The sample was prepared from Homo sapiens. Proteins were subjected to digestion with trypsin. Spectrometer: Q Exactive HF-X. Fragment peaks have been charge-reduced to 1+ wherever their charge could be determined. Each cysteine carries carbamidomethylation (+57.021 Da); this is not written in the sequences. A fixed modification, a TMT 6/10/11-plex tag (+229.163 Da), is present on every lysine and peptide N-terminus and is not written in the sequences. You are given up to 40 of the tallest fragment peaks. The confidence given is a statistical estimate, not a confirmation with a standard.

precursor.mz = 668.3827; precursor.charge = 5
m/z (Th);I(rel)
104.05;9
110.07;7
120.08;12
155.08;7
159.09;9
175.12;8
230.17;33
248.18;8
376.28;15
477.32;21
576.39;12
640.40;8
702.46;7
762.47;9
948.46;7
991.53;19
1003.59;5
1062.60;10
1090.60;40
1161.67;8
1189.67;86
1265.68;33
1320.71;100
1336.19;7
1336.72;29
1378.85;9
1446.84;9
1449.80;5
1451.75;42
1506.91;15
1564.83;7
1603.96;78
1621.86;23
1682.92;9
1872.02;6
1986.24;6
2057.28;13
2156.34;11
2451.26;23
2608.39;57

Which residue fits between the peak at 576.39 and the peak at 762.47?
Observed 186.08, residue mass 186.08, matched to tryptophan (W).

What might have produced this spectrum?
#1 KDCEVVMMIGLPGAGKTTWVTK, almost certain, 99%

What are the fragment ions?
376.28  y1
477.32  y2
576.39  y3
762.47  y4
1378.85  y8
1506.91  y10
1603.96  y11
702.46  b2
991.53  b4
1090.60  b5
1189.67  b6
1320.71  b7
1451.75  b8
1564.83  b9
1621.86  b10
1062.60  a5
1161.67  a6
155.08  internal-PG
640.40  internal-PGAGK
104.05  imm M
159.09  imm W
230.17  tag ion

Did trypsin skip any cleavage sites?
Total missed: 2 (after K1 and K16).

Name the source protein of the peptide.
Heterogeneous nuclear ribonucleoprotein U (HNRNPU, Q00839), residues 495 to 516.

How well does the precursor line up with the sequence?
The error is -0.4 ppm, given a calculated m/z of 668.3829.